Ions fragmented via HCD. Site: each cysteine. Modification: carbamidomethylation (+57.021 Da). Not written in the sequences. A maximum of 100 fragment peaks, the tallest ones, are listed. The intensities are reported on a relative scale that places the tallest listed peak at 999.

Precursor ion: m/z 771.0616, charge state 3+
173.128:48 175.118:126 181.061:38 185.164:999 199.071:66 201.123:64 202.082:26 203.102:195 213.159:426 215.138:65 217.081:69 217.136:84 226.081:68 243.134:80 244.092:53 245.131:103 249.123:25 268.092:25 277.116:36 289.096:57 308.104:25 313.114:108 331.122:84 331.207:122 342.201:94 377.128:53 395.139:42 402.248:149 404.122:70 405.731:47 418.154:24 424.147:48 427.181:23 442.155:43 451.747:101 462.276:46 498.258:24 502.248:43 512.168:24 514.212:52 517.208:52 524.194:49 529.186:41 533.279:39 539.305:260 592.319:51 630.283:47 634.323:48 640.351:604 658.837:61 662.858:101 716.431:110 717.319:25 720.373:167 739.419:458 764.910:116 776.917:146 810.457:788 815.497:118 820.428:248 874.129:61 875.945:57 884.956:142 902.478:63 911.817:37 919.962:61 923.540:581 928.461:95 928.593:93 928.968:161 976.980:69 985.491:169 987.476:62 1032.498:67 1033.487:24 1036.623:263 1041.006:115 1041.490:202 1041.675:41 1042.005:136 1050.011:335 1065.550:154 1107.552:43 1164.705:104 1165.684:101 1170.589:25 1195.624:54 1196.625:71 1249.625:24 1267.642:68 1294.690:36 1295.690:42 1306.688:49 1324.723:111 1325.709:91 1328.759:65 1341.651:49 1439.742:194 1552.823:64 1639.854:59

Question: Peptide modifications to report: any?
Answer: No, none.

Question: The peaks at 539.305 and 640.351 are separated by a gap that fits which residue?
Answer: The gap amounts to 101.046; the matching residue is threonine (T) at residue mass 101.048.

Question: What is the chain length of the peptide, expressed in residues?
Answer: 21 amino acid residues.

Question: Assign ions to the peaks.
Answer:
mz,ion
175.118,y1
331.207,y3
402.248,y4
539.305,y5
640.351,y6
739.419,y7
810.457,y8
405.731,y8^2
923.540,y9
462.276,y9^2
1036.623,y10
1324.723,y12
662.858,y12^2
1439.742,y13
720.373,y13^2
1552.823,y14
776.917,y14^2
1639.854,y15
820.428,y15^2
884.956,y16^2
928.461,y17^2
985.491,y18^2
1050.011,y19^2
213.159,b2
342.201,b3
1306.688,y12-H2O
875.945,y16-H2O^2
919.962,y17-NH3^2
976.980,y18-NH3^2
1041.006,y19-H2O^2
1041.490,y19-NH3^2
185.164,a2
173.128,internal SL-CO
199.071,internal SE-H2O
201.123,internal SL
202.082,internal NS
215.138,internal IE-CO
217.081,internal SE
226.081,internal EN-H2O
243.134,internal IE
244.092,internal EN
289.096,internal CQ
313.114,internal ENS-H2O
331.122,internal ENS
404.122,internal DCQ
418.154,internal NSES
517.208,internal LDCQ
928.968,y17^2 isotope

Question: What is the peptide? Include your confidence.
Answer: VIENSESLDCQLLAVTHAGVR
P(correct): 0.99

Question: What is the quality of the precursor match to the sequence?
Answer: The calculated value is m/z 771.0619, and the resulting error is -0.4 ppm.

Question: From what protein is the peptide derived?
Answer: Nuclear pore complex protein Nup155 (NUP155, O75694), residues 347 to 367.